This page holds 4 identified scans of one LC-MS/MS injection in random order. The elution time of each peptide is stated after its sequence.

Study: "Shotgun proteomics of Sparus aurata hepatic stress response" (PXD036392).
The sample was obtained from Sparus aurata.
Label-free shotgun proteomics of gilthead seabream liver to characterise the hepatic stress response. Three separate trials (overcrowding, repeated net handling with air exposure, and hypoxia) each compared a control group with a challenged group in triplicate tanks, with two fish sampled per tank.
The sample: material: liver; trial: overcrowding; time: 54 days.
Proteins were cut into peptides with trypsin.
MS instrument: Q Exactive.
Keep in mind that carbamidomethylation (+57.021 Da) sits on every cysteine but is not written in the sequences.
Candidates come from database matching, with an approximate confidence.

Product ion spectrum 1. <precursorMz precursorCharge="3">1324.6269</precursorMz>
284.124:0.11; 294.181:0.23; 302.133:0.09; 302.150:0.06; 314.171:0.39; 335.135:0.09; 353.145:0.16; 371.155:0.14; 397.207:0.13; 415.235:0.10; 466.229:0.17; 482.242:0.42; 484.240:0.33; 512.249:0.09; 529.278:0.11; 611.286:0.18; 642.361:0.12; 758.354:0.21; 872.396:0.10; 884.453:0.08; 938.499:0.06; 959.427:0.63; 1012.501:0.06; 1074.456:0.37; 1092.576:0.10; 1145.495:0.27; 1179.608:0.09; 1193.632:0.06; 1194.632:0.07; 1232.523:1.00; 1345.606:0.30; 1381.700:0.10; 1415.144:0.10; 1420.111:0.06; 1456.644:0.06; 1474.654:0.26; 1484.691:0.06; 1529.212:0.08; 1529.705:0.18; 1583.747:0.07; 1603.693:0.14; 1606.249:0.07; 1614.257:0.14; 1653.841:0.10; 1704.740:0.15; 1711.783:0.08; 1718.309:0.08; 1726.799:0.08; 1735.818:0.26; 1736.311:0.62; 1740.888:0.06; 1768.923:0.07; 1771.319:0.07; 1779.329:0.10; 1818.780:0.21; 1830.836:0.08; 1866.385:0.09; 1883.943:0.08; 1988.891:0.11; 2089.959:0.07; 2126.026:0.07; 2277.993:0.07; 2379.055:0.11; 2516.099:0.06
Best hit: IEATSPFGLNIALEHTGMTGINTEEISADSNFEGMFK (0.99)
Peak assignments: y11 (1232.52); y8 (959.43); y32^2+ iso1 (1736.31); y4 (482.24); b3 (314.17); y9 (1074.46); b5-H2O (484.24); y12 (1345.61); y10 (1145.50); y13 (1474.65); y32^2+ (1735.82); y2 (294.18); y16 (1818.78); y6 (758.35); y5 (611.29); y15 (1704.74); y14 (1603.69); b4-H2O (397.21); int PFGLNI (642.36); y22 (2379.06); int EAT-H2O (284.12); y18 (1988.89); int PFGLN (529.28); y26^2+ (1415.14); y33^2+ (1779.33); y7 (872.40); int PFGL (415.24); int EAT (302.13); y32-H2O^2+ (1726.80); b35-H2O^2+ (1830.84); y21 (2277.99); y13-H2O (1456.64); y23 (2516.10); int PFG (302.15); b10-H2O (1012.50)
RT (min): 144.0

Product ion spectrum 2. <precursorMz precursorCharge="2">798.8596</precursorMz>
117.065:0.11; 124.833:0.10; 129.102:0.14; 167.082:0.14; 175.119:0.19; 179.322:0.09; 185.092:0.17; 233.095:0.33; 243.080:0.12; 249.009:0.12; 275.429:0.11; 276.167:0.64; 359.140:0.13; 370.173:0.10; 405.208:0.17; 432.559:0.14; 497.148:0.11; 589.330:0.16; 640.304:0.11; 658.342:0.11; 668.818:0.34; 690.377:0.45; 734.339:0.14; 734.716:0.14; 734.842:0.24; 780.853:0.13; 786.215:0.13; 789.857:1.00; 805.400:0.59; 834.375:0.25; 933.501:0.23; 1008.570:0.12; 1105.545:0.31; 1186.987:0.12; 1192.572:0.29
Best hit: EMGSSGDKDTALETR (0.99)
Peak assignments: precursor-H2O^2+ (789.86); y2 (276.17); y7 (805.40); y6 (690.38); y13^2+ (668.82); a2 (233.10); y10 (1105.55); y11 (1192.57); y14^2+ iso1 (734.84); y8 (933.50); y1 (175.12); y3 (405.21); y5 (589.33); y14^2+ (734.34); b2-H2O (243.08); y12^2+ (640.30)
RT (min): 22.3

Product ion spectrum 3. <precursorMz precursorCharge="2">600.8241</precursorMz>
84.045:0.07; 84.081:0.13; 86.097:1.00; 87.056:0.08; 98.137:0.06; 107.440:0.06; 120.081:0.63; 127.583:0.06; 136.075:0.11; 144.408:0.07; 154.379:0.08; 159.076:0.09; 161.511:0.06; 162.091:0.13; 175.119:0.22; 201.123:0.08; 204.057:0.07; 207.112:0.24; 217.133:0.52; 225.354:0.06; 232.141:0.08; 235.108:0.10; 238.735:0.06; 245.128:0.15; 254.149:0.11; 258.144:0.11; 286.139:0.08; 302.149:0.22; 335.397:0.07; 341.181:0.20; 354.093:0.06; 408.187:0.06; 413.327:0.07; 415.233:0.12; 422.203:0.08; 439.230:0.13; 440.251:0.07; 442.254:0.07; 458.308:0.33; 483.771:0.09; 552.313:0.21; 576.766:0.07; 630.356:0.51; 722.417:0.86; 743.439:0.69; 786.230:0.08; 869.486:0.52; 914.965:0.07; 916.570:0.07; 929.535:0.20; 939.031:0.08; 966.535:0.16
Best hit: FSPFGLLYTR (0.99)
Peak assignments: imm L/I (86.10); y6 (722.42); imm F (120.08); int PF-CO (217.13); y7 (869.49); a2 (207.11); int PFG (302.15); y1 (175.12); y4 (552.31); y8 (966.54); int PF (245.13); y3 (439.23); int PFGL (415.23); imm Y (136.08); b2 (235.11); y8^2+ (483.77); y3-NH3 (422.20)
RT (min): 128.6

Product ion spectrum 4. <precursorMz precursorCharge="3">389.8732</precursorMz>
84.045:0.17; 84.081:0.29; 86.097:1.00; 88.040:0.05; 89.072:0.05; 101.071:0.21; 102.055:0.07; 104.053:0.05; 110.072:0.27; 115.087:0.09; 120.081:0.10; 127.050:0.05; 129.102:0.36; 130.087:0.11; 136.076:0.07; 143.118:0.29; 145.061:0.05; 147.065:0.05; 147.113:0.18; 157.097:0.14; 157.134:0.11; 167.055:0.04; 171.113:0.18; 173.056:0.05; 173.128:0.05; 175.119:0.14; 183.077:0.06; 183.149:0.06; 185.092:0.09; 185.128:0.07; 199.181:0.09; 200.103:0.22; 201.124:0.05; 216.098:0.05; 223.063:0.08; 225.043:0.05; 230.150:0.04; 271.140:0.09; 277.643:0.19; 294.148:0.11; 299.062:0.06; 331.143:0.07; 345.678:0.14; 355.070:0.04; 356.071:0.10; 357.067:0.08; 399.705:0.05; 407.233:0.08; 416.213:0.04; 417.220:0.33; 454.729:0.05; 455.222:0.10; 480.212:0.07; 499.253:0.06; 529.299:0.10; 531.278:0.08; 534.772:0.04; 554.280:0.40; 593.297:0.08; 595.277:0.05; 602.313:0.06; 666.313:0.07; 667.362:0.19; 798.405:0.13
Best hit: VAAQMLHGGGAR (0.99)
Peak assignments: imm L/I (86.10); y6 (554.28); y5 (417.22); a2 (143.12); imm H (110.07); int AQ (200.10); imm Q (101.07); y7 (667.36); y6^2+ (277.64); b2 (171.11); imm Q-NH3 (84.05); y1 (175.12); y8 (798.41); y9-NH3^2+ (455.22); int AAQ (271.14); int AQM (331.14); y10^2+ (499.25); imm M (104.05); y8^2+ (399.71); y11^2+ (534.77)
RT (min): 21.0